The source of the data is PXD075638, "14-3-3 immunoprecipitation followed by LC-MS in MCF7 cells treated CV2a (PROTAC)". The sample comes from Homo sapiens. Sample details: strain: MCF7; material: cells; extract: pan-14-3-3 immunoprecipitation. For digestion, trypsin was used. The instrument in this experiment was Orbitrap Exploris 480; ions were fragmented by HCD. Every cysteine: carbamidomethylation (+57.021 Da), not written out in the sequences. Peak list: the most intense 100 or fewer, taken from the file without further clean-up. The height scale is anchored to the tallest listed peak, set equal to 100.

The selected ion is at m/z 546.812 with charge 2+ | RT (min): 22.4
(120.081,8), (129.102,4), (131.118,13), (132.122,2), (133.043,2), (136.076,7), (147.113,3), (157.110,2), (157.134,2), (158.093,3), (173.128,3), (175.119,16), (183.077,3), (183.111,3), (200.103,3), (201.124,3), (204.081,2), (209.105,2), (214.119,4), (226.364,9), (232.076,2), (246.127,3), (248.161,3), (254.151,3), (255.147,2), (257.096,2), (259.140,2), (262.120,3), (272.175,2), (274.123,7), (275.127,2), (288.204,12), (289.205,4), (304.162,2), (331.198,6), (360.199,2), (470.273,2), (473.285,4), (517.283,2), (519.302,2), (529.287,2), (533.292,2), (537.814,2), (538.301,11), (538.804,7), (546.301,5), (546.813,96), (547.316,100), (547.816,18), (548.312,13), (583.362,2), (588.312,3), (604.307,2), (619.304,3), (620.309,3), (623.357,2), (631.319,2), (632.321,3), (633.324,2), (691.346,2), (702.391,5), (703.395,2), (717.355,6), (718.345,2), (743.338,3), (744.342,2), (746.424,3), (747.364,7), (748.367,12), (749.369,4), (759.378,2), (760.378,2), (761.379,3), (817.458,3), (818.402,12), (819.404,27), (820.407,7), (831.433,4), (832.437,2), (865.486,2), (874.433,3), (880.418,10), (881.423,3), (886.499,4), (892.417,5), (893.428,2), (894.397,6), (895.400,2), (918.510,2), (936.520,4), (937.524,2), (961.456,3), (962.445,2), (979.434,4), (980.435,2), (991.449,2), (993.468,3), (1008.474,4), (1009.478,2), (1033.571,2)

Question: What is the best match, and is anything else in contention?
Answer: RALEIYATR
How sure: secure, 99%

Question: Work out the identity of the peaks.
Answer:
547.316	prec++ isotope
546.813	prec++
547.816	prec++ 2nd isotope
175.119	y1
548.312	prec++ 3rd isotope
538.301	prec-NH3++
136.076	immonium Y
538.804	prec-NH3++ isotope
936.520	y8
158.093	y1-NH3
746.424	b6
817.458	b7
937.524	y8 isotope
918.510	b8
259.140	y2-NH3
623.357	y5
157.110	y1-H2O
583.362	b5
865.486	y7
470.273	b4
537.814	prec-H2O++

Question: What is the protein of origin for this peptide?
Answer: Kinesin light chain 2 (KLC2, Q9H0B6), residues 349 to 357.